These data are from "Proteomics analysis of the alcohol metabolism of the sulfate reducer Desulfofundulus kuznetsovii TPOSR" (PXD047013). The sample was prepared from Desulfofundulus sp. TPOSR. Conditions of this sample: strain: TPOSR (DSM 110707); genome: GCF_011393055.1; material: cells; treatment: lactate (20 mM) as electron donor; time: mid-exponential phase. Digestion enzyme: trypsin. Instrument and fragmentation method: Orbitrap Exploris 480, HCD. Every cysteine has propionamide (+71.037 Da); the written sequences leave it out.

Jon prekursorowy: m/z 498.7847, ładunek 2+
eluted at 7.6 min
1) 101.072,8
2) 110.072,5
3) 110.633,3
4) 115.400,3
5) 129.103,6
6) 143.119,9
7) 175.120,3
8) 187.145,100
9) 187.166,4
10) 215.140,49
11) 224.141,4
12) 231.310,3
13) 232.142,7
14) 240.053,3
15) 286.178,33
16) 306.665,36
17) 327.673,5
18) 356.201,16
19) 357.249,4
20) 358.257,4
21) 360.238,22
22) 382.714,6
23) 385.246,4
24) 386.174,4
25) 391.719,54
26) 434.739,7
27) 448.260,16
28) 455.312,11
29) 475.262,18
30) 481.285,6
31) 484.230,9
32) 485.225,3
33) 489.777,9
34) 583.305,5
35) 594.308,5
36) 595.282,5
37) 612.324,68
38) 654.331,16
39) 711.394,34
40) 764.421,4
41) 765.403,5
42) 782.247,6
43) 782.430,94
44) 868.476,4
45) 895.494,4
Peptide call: TLAVHDGRK - weak, 50%; TIAVHDGRK - weak, 50%
Labelled peaks for the first candidate: {"a2": 187.145, "y7": 782.430, "y5": 612.324, "y7(2+)": 391.719, "b2": 215.140, "y5(2+)": 306.665, "y6": 711.394, "b3": 286.178, "y3": 360.238, "y4": 475.262, "y8(2+)": 448.260, "y6(2+)": 356.201, "parent-18(2+)": 489.777, "y7-18(2+)": 382.714, "y1-18": 129.103, "imm. H": 110.072, "y7-17": 765.403, "y5-18": 594.308, "b4": 385.246, "y7-18": 764.421, "a4": 357.249}